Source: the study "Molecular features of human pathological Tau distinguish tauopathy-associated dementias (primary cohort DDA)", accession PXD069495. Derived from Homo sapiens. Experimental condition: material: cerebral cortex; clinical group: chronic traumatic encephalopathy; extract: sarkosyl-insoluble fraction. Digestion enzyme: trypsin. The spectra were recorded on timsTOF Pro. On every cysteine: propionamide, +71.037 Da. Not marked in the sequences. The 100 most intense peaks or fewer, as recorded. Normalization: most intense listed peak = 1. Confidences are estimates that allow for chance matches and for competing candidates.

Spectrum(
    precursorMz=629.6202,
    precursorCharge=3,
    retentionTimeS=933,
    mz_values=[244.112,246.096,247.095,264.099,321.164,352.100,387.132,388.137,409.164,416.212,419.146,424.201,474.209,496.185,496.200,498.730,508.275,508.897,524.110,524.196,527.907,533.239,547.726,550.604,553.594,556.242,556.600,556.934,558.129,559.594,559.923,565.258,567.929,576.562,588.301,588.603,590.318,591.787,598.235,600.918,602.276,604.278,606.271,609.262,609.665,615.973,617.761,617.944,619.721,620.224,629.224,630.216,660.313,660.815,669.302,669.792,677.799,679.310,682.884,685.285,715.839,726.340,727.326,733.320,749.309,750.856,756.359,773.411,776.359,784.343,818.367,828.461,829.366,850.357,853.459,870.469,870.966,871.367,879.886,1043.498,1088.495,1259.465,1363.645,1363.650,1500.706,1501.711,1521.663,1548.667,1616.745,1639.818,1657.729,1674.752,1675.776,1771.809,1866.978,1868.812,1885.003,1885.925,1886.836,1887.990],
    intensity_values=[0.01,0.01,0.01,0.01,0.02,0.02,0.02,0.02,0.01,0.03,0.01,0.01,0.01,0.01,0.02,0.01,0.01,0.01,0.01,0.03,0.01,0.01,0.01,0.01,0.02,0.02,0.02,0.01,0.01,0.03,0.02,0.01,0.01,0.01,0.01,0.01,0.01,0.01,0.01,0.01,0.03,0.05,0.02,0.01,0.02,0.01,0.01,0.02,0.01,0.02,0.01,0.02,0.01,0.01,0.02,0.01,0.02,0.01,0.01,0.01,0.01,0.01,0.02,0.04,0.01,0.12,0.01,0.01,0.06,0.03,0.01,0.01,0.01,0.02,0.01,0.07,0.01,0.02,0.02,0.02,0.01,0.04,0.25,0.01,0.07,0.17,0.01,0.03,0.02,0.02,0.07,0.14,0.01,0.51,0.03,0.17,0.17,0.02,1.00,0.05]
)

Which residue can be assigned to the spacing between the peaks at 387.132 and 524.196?
That is a gap of 137.064, so it matches histidine (H) (residue mass 137.059).

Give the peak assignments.
321.164 is y2 +CK, 679.310 is y5 +QET, 776.359 is y6 +P, 604.278 is y9^2+ +TCR, 1363.645 is y11 +GV, 1500.706 is y12 +H, 750.856 is y12^2+, 1674.752 is y13 +C, 1771.809 is y14 +P, 387.132 is b3 +DPC, 524.196 is b4 +H, 556.242 is b9^2+, 733.320 is b12^2+ +PQE, 533.239 is y4-18, 1088.495 is y8-18, 1657.729 is y13-17, 829.366 is y13-17^2+, 547.726 is b9-17^2+, 1548.667 is b13-18, 496.200 is a4, 1886.836 is precursor, 409.164 is internal-PCH, 565.258 is internal-PCHGV

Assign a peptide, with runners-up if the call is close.
1. DPCHGVTCRPQETCK, probability 0.99

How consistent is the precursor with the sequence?
Referenced to the computed m/z of 629.6151, the error is +8.2 ppm.

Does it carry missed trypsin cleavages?
None present.

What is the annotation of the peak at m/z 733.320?
The peak at m/z 733.320 belongs to b12^2+, i.e. the first 12 residues (DPCHGVTCRPQE), charge 2+.